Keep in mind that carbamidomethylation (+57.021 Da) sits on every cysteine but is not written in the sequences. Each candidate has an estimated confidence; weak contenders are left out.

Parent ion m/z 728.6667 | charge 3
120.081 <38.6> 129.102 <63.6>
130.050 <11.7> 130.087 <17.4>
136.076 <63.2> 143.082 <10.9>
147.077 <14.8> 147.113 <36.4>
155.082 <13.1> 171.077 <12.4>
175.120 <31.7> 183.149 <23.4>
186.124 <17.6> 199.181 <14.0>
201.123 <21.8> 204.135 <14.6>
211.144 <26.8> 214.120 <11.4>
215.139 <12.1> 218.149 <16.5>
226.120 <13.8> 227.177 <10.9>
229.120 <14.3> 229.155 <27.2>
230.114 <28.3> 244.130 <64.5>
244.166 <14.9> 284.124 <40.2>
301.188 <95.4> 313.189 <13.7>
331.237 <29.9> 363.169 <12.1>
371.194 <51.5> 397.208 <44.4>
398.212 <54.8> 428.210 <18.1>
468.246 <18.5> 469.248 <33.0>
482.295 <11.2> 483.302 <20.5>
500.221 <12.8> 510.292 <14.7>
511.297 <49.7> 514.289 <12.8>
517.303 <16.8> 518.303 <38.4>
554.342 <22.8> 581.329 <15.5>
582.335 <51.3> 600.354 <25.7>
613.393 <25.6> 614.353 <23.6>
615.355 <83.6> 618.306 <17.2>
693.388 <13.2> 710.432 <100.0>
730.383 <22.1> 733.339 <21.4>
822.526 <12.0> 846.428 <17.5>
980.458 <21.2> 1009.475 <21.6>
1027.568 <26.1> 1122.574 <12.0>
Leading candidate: LDM(ox)EAYDHAIYIDTSEPGK
Confidence: 99%
Monoisotopic mass: 2182.9729 Da; Protein match: NAD-specific glutamate dehydrogenase (GDH2, A0ABP0B150); Residues: 101-119; Precursor neutral mass: 2182.978 Da; Residues the ladder does not order: L1-D2, M3-A9, T14-E16
What each peak is:
120.081 <38.6>[n/a] 129.102 <63.6>[y1-H2O]
130.050 <11.7>[n/a] 130.087 <17.4>[y1-NH3]
136.076 <63.2>[immonium Y] 143.082 <10.9>[n/a]
147.077 <14.8>[n/a] 147.113 <36.4>[y1]
155.082 <13.1>[n/a] 171.077 <12.4>[n/a]
175.120 <31.7>[n/a] 183.149 <23.4>[n/a]
186.124 <17.6>[y2-H2O] 199.181 <14.0>[n/a]
201.123 <21.8>[a2] 204.135 <14.6>[y2]
211.144 <26.8>[n/a] 214.120 <11.4>[n/a]
215.139 <12.1>[n/a] 218.149 <16.5>[n/a]
226.120 <13.8>[n/a] 227.177 <10.9>[n/a]
229.120 <14.3>[b2] 229.155 <27.2>[n/a]
230.114 <28.3>[n/a] 244.130 <64.5>[n/a]
244.166 <14.9>[n/a] 284.124 <40.2>[n/a]
301.188 <95.4>[y3] 313.189 <13.7>[n/a]
331.237 <29.9>[n/a] 363.169 <12.1>[n/a]
371.194 <51.5>[n/a] 397.208 <44.4>[n/a]
398.212 <54.8>[n/a] 428.210 <18.1>[n/a]
468.246 <18.5>[n/a] 469.248 <33.0>[n/a]
482.295 <11.2>[n/a] 483.302 <20.5>[n/a]
500.221 <12.8>[n/a] 510.292 <14.7>[n/a]
511.297 <49.7>[n/a] 514.289 <12.8>[n/a]
517.303 <16.8>[n/a] 518.303 <38.4>[n/a]
554.342 <22.8>[n/a] 581.329 <15.5>[n/a]
582.335 <51.3>[n/a] 600.354 <25.7>[n/a]
613.393 <25.6>[n/a] 614.353 <23.6>[n/a]
615.355 <83.6>[n/a] 618.306 <17.2>[y6]
693.388 <13.2>[n/a] 710.432 <100.0>[n/a]
730.383 <22.1>[n/a] 733.339 <21.4>[y7]
822.526 <12.0>[n/a] 846.428 <17.5>[y8]
980.458 <21.2>[n/a] 1009.475 <21.6>[y9]
1027.568 <26.1>[n/a] 1122.574 <12.0>[y10]

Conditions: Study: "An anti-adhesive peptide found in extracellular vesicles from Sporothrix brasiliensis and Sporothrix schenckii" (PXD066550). The sample is from Sporothrix sp. Peptides were generated by digestion with trypsin. Note that the data were acquired on Orbitrap Exploris 480 with HCD fragmentation.